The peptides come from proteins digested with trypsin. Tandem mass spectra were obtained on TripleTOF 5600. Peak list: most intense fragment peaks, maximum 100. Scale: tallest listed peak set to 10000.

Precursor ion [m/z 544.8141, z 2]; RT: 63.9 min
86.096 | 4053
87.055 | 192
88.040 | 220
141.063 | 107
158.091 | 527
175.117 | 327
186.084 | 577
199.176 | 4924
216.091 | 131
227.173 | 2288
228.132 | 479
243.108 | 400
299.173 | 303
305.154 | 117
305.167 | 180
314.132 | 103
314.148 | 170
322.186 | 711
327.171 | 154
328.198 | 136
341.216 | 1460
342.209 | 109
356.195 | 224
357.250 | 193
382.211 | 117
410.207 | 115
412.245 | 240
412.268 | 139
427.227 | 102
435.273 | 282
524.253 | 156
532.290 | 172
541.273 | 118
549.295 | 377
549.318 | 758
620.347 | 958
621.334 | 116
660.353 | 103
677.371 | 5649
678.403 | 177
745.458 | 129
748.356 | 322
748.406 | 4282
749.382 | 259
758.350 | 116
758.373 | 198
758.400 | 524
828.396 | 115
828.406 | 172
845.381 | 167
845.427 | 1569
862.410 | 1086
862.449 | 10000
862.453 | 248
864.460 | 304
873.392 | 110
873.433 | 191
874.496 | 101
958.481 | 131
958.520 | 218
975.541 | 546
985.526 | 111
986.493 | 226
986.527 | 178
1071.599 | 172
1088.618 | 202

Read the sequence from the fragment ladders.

The precursor appears at m/z 544.8141 with charge 2+; its neutral mass is 1087.614 Da.

y series, read from the C-terminus, beginning at water plus a proton (19.018):
y1 175.117: +156.099 = R
y2 322.186: +147.069 = F
y3 435.273: +113.087 = L/I
y4 549.318: +114.045 = N
y5 620.347: +71.029 = A
y6 677.371: +57.024 = G
y7 748.406: +71.035 = A
y8 862.453: +114.047 = N
y9 975.541: +113.088 = L/I
Last y ion to whole peptide (MH+): 113.08 = L/I

b-ion series, N-terminus onward, starting at 1.007 (a proton):
b2 227.173: +226.166 = perhaps L/I + L/I
b3 341.216: +114.043 = N
b4 412.245: +71.029 = A

matched_peptide = LINAGANIFR; calculated_mass = 1087.614 Da. The ladders do not distinguish L from I.

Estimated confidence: secure
Labelled peaks: 677.371 (y6); 199.176 (a2); 748.406 (y7); 86.096 (imm. L/I); 227.173 (b2); 845.427 (y8-NH3); 341.216 (b3); 620.347 (y5); 549.318 (y4); 322.186 (y2); 186.084 (int NA); 975.541 (y9); 158.091 (y1-NH3); 228.132 (int IN); 243.108 (int NAG); 175.117 (y1); 299.173 (int INA); 435.273 (y3); 862.453 (y8); 412.245 (b4); 356.195 (int INAG); 958.520 (y9-NH3); 1088.618 (p); 87.055 (imm. N); 305.167 (y2-NH3); 532.290 (y4-NH3); 314.148 (int NAGA); 660.353 (y6-NH3)